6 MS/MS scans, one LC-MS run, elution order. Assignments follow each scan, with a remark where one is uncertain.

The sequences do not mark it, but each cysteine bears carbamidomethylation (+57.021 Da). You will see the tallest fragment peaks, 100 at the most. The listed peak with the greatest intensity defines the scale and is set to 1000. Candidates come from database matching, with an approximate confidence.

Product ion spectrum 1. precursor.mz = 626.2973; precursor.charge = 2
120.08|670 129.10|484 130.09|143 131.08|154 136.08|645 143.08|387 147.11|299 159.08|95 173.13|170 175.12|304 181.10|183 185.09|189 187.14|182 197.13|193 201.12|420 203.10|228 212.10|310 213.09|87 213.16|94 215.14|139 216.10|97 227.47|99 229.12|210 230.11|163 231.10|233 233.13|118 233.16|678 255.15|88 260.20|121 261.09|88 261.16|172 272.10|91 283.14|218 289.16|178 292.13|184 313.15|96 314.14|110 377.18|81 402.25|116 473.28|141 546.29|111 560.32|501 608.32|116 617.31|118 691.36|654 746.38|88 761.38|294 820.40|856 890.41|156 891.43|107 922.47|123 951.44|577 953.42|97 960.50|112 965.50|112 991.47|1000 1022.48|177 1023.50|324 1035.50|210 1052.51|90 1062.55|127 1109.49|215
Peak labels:
  175.12 y1
  289.16 y3
  402.25 y4
  473.28 y5
  560.32 y6
  691.36 y7
  820.40 y8
  951.44 y9
  1022.48 y10
  1109.49 y11
  143.08 b2
  230.11 b3
  212.10 b3-H2O
  283.14 b4-H2O
Assignment: AASAMEMSAIGGR (very strong)
Formula: C49H86N16O18S2 | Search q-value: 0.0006 | Residues whose order the peaks leave open: none

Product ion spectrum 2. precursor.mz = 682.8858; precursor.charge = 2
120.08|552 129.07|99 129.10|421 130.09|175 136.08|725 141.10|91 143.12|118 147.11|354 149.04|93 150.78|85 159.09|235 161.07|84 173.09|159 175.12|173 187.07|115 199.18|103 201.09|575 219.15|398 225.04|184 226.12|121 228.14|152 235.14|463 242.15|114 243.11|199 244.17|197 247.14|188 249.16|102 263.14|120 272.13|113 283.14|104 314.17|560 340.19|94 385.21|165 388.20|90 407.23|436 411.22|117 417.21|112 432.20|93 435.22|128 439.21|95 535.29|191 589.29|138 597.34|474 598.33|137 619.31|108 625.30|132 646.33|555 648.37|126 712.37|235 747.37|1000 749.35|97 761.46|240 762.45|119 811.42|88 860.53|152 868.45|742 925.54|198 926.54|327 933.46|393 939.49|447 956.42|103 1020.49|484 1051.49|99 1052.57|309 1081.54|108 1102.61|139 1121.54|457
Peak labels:
  147.11 y1
  407.23 y3
  535.29 y5
  648.37 y6
  761.46 y7
  860.53 y8
  1102.61 y10
  263.14 b2
  129.10 y1-H2O
  130.09 y1-NH3
  235.14 a2
  136.08 immonium Y
Assignment: YVNQVIIGAPYK (very strong)
Formula: C65H101N15O17 | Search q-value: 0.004 | Residues whose order the peaks leave open: Y1-V2, N3-Q4, G8-A9, P10-Y11

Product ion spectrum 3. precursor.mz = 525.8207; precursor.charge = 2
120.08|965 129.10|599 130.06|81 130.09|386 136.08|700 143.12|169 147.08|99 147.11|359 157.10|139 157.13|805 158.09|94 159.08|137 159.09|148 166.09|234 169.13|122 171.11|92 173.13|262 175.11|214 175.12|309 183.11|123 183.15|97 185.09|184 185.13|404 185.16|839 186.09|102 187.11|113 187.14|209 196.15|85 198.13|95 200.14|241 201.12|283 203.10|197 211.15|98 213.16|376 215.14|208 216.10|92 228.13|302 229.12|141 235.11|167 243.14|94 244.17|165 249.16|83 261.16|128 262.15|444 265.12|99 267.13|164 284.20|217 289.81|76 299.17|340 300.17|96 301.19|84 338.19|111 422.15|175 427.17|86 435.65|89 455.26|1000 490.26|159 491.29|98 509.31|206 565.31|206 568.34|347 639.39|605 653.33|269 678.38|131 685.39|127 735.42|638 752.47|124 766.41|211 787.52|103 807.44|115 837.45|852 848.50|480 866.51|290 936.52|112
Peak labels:
  147.11 y1
  244.17 y2
  301.19 y3
  455.26 y5
  228.13 y5 2+
  568.34 y6
  639.39 y7
  752.47 y8
  866.51 y9
  185.13 b2
  299.17 b3
  129.10 y1-H2O
  130.09 y1-NH3
  157.13 a2
Assignment: ALNLAIPGGPK (very strong)
Formula: C48H83N13O13 | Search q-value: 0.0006 | Residues whose order the peaks leave open: A1-L2, P7-G8

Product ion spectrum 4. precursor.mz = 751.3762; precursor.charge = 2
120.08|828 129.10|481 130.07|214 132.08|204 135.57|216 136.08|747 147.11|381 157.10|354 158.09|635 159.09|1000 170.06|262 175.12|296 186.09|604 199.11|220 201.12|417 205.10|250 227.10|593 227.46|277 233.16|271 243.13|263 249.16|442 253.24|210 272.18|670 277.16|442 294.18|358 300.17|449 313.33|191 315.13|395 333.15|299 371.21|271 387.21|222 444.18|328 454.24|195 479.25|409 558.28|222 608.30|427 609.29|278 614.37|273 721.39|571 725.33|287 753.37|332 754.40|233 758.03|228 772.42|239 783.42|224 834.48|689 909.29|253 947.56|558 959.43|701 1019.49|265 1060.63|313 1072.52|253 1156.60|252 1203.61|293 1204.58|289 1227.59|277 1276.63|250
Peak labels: none made
Assignment: none found

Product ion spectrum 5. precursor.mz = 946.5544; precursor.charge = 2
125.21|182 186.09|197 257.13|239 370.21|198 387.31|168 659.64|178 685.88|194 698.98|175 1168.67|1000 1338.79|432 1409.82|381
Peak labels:
  1168.67 y11
  1338.79 y13
  1409.82 y14
  186.09 b2
  257.13 b3
  370.21 b4
Assignment: NAALLAGLPIEIGAVTVNR (strong)
Formula: C84H146N24O25 | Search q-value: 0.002 | Residues whose order the peaks leave open: N1-A2, G7-L8, P9-R19

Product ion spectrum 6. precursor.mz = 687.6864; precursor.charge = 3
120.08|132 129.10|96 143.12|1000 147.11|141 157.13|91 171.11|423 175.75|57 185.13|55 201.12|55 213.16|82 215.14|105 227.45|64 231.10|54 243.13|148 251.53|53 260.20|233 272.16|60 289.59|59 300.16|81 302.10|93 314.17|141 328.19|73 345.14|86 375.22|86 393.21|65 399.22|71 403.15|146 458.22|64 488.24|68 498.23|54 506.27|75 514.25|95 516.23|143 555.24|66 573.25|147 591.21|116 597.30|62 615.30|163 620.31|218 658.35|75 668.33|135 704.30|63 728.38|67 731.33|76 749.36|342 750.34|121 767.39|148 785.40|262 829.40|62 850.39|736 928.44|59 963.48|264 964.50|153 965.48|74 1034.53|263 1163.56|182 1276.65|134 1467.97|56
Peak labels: none made
Assignment: unassigned

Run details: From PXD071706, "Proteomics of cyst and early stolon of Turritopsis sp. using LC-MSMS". Sample conditions: organism: Turritopsis sp; material: cyst; treatment: mechanical injury. The sample was digested using trypsin. Instrument: LTQ Orbitrap (fragmentation by HCD).